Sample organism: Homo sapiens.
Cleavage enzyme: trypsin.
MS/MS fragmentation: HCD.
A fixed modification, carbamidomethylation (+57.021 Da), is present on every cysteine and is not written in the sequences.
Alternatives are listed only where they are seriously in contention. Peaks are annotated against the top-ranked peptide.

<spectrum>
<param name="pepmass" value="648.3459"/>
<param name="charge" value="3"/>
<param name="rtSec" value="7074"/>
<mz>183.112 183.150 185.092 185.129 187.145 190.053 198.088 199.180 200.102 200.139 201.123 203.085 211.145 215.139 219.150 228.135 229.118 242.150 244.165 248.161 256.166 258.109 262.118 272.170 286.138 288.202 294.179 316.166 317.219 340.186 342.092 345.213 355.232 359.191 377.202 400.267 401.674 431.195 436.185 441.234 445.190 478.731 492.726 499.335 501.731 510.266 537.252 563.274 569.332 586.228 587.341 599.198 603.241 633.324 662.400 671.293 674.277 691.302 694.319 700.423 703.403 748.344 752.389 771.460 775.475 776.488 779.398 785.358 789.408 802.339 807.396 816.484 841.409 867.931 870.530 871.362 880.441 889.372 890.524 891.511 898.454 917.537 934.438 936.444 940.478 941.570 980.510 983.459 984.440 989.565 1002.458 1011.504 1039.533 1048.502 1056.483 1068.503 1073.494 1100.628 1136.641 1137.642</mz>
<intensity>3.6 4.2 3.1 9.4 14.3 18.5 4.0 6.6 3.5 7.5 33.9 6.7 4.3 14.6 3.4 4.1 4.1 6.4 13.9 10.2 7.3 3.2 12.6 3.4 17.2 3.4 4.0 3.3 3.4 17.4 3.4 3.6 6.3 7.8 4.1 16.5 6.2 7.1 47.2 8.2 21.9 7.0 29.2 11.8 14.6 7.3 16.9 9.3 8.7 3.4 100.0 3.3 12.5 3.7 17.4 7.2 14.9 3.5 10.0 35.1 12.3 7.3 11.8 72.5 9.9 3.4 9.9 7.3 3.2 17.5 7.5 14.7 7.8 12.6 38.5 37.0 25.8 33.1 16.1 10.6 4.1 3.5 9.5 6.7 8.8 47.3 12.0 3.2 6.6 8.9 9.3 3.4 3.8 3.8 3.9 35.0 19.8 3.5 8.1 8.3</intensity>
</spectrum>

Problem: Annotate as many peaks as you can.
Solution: 248.161 -> y2 +TK; 377.202 -> y3 +Q(+0.98); 587.341 -> y5 +PL; 700.423 -> y6 +L; 771.460 -> y7 +A; 870.530 -> y8 +V; 941.570 -> y9 +A; 603.241 -> b6; 674.277 -> b7 +A; 802.339 -> b8 +Q; 889.372 -> b9 +S; 1002.458 -> b10 +L; 1073.494 -> b11 +A; 359.191 -> y3-18; 569.332 -> y5-18; 871.362 -> b9-18; 984.440 -> b10-18; 242.150 -> internal AVA; 340.186 -> internal PLQ(+0.98); 355.232 -> internal LAVA; 441.234 -> internal PLQ(+0.98)T

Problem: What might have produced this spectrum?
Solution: MPSESAAQSLAVALPLQ(+0.98)TK [secure]

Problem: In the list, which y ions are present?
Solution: y2, y3, y5, y6, y7, y8 and y9.

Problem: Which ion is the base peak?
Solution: It is y5 at m/z 587.341: the last 5 residues (PLQTK), charge 1+.